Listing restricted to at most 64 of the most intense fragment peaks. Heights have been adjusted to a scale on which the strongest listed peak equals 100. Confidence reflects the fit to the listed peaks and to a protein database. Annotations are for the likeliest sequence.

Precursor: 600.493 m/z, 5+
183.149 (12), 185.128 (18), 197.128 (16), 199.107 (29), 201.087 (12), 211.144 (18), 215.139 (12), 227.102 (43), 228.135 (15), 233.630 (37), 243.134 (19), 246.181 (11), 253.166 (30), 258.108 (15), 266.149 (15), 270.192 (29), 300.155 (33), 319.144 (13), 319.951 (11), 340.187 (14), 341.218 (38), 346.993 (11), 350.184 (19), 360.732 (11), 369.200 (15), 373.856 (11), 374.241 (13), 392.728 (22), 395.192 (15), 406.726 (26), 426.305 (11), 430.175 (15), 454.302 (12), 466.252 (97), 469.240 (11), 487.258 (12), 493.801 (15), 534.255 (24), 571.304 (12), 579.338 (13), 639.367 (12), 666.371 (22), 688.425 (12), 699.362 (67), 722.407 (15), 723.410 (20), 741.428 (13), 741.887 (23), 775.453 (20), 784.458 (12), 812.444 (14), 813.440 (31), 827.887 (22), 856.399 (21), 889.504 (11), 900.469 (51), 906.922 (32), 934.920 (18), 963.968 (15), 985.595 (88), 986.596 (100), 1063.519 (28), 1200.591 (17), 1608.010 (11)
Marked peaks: 369.20: y3 | 466.25: y4 | 233.63: y4²⁺ | 579.34: y5 | 666.37: y6 | 813.44: y7 | 900.47: y8 | 1200.59: y10 | 827.89: y14²⁺ | 856.40: y15²⁺ | 906.92: y16²⁺ | 185.13: b2 | 300.16: b3 | 534.26: b5 | 258.11: ADA internal | 340.19: PEL internal | 430.18: EHY internal
Rank 1: LADAYPELEAITGHSTEHYSFSLPGHR
Posterior probability: 99%
Modified residues: none; Elemental formula: C134H196N36O43; Backbone bonds with an ion: 13 of 26; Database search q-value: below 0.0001; Protein: GTP 3',8-cyclase (moaA, P59038); Precursor neutral mass: 2997.429 Da
Apparently also in the isolation window: LRPGM[Oxidation]QIPLSELVTVK (3+), giving 246.18: y2 | 270.19: b2 | 571.30: b5 | 688.43: y6 | 699.36: b6 | 775.45: y7 | 812.44: b7 | 985.60: y9

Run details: Taxonomy: Chlorobaculum tepidum TLS. The sample: material: whole cell lysate; time: 40 hours post incubation. Cleaved with trypsin. The technique used to fragment the peptides was HCD.